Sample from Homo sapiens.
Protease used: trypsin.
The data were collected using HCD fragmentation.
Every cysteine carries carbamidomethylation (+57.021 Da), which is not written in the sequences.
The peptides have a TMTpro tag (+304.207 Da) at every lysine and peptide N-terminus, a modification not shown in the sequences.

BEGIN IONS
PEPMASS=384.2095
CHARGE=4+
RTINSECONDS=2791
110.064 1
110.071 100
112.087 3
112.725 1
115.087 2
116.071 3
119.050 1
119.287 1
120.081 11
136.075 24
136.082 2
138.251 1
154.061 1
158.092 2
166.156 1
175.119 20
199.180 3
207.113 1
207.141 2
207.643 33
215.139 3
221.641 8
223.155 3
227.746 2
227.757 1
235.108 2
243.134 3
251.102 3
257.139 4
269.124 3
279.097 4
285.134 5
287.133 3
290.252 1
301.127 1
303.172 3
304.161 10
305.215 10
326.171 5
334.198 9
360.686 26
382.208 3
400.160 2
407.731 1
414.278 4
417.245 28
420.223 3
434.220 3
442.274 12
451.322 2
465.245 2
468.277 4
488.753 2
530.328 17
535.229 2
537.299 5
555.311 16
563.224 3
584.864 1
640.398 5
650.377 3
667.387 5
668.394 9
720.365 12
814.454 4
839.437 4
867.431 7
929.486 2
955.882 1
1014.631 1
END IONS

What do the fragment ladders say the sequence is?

The precursor at m/z 384.2095 with charge 4+ has a neutral mass of 1532.809 Da.

Take water plus a proton (19.018) as the start and read the y series from the C-terminus:
y1 175.119: +156.101 = R
y2 304.161: +129.042 = E
y3 417.245: +113.084 = L/I
y4 530.328: +113.083 = L/I
y5 667.387: +137.059 = H
y6 814.454: +147.067 = F
y7 929.486: +115.032 = D
From the last y ion to the intact peptide (MH+): 604.33 = maybe H + Y, or N + W, after taking off the terminal +304.21; order not shown

b series read N-terminus first; origin at a proton (1.007):
b1 442.274: +441.267 = H with the terminal +304.21
b3 720.365: +278.091 = maybe D + Y, or F + M, or M + M(+15.99); order not shown
b4 867.431: +147.066 = F

b 442.274 plus y 929.486 differs from the neutral mass plus two protons by 163.06 = Y

The sequence assigned to this spectrum is HYDFHILER, and its computed mass is 1532.806 Da. The steps do not tell L from I, so the letters chosen there are not shown by the ladders.

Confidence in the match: 0.99
Assigned peaks:
y1 +R: 175.119
y2 +E: 304.161
y3 +L: 417.245
y4 +I: 530.328
y5 +H: 667.387
y5²⁺: 334.198
y6 +F: 814.454
y6²⁺: 407.731
y7 +D: 929.486
y7²⁺: 465.245
b1 +H: 442.274
b1²⁺: 221.641
b2²⁺ +Y: 303.172
b3 +D: 720.365
b3²⁺: 360.686
b4 +F: 867.431
b4²⁺: 434.220
y1-NH3: 158.092
y2-NH3: 287.133
a1: 414.278
a4: 839.437
internal-LE-CO: 215.139
internal-LE: 243.134
internal-YD-CO: 251.102
internal-FH-CO: 257.139
internal-YD: 279.097
internal-FH: 285.134
internal-DFH: 400.160
internal-YDFH: 563.224
imm. H: 110.071
imm. R-NH3: 112.087
imm. F: 120.081
imm. Y: 136.075
whole tag: 305.215